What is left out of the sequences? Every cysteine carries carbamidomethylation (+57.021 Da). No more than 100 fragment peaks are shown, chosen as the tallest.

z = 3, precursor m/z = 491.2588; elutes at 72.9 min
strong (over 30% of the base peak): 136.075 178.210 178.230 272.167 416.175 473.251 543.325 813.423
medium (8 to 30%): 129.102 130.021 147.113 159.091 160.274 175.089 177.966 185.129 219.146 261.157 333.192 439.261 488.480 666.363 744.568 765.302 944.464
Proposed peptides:
1. ETLLAMFK[GG]YNK, near certain
Chemical formula: C67H106N16O19S; Calculated monoisotopic mass: 1470.7541 Da; Mass error: +0.3 ppm; Bond coverage: 5 of 10; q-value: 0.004
Peak identities: 129.102 is y(1)-H2O; 136.075 is immonium Y; 147.113 is y(1); 261.157 is y(2); 439.261 is b(4)-H2O; 666.363 is y(4); 813.423 is y(5); 944.464 is y(6)

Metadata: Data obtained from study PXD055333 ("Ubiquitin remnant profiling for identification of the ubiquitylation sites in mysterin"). The sample comes from Homo sapiens. Conditions of this sample: strain: HEK293T; material: cells; genotype: mysterin wild type overexpression; extract: K-ε-GG ubiquitin remnant peptide enrichment. Protease for the digest: trypsin. Recorded with HCD fragmentation (instrument: Orbitrap Fusion Lumos).